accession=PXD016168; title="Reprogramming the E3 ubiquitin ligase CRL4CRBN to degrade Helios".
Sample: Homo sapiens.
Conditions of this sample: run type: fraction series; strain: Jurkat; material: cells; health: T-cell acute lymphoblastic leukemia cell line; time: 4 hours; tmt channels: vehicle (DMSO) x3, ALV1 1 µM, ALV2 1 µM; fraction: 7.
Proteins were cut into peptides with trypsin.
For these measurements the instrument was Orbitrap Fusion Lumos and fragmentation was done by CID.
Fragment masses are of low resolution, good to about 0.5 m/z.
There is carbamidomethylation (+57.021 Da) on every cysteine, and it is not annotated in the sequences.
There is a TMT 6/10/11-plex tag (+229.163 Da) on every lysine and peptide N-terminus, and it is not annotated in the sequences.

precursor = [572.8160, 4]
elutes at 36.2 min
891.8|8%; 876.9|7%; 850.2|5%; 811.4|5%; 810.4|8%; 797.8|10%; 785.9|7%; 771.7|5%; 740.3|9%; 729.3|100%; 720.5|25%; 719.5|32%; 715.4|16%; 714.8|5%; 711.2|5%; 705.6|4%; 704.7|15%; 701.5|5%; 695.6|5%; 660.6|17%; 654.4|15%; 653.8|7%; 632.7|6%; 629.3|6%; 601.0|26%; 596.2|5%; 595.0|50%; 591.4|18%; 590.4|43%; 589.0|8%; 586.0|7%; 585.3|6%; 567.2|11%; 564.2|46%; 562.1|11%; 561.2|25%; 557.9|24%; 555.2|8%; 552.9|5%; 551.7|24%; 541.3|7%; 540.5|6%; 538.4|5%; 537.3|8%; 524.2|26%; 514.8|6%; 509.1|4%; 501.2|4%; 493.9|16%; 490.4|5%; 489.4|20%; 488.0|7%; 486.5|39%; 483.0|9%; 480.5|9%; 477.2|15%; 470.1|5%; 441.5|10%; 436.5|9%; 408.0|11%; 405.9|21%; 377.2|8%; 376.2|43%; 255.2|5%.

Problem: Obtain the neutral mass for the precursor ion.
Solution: Neutral mass = 4 × (m/z − 1.00728) = 2287.235 Da.

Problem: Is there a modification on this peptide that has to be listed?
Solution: No modifications to list.

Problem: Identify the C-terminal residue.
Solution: K (lysine).

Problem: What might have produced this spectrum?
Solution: HGIGTDATHAEHIETIK
Confidence in the match: 99%

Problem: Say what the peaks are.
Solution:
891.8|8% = ?; 876.9|7% = ?; 850.2|5% = ?; 811.4|5% = b6+ 13C; 810.4|8% = b6+; 797.8|10% = y12++; 785.9|7% = ?; 771.7|5% = ?; 740.3|9% = y11++; 729.3|100% = b12++; 720.5|25% = ?; 719.5|32% = y4+; 715.4|16% = ?; 714.8|5% = ?; 711.2|5% = ?; 705.6|4% = ?; 704.7|15% = y10++; 701.5|5% = y4-H2O+; 695.6|5% = ?; 660.6|17% = b11++; 654.4|15% = ?; 653.8|7% = y9++; 632.7|6% = ?; 629.3|6% = ?; 601.0|26% = ?; 596.2|5% = ?; 595.0|50% = ?; 591.4|18% = y3+ 13C; 590.4|43% = y3+; 589.0|8% = ?; 586.0|7% = ?; 585.3|6% = ?; 567.2|11% = b14+++; 564.2|46% = ?; 562.1|11% = ?; 561.2|25% = ?; 557.9|24% = ?; 555.2|8% = ?; 552.9|5% = ?; 551.7|24% = ?; 541.3|7% = ?; 540.5|6% = ?; 538.4|5% = ?; 537.3|8% = b3+; 524.2|26% = b13+++; 514.8|6% = ?; 509.1|4% = ?; 501.2|4% = ?; 493.9|16% = y11+++; 490.4|5% = y2+ 13C; 489.4|20% = y2+; 488.0|7% = ?; 486.5|39% = b12+++; 483.0|9% = b8-H2O++; 480.5|9% = ?; 477.2|15% = ?; 470.1|5% = ?; 441.5|10% = b7++; 436.5|9% = y9+++; 408.0|11% = ?; 405.9|21% = b6++; 377.2|8% = y1+ 13C; 376.2|43% = y1+; 255.2|5% = ?.

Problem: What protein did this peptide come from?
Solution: DNA topoisomerase 3-alpha (TOP3A, Q13472), residues 530 to 546.

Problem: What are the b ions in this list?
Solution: b3, b6, b7, b11, b12, b13 and b14.

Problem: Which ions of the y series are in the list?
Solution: y1, y2, y3, y4, y9, y10, y11 and y12.

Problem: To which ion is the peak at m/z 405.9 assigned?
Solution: The peak at m/z 405.9 comes from b6++, that is, the first 6 residues (HGIGTD), charge 2+.